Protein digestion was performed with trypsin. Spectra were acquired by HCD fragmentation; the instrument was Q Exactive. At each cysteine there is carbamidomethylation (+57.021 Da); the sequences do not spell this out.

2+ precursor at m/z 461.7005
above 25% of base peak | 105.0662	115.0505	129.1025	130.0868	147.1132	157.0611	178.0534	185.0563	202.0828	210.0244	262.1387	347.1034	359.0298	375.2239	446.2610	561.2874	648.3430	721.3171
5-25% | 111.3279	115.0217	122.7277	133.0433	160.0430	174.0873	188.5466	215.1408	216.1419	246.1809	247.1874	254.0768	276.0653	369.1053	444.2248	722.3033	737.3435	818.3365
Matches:
- SNCDAIDK (confidence 0.99)
Theoretical neutral mass: 921.3862 Da; Error: +0.3 ppm; Cleavages seen: 6 of 7; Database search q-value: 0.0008; Order taken from the database: S1-N2
Fragment assignments: 129.1025 y1-H2O+, 130.0868 y1-NH3+, 133.0433 immonium C(cam), 147.1132 y1+, 174.0873 a2+, 185.0563 b2-NH3+, 202.0828 b2+, 262.1387 y2+, 276.0653 internal-CD, 347.1034 internal-CDA, 375.2239 y3+, 446.2610 y4+, 561.2874 y5+, 721.3171 y6+, 818.3365 y7-NH3+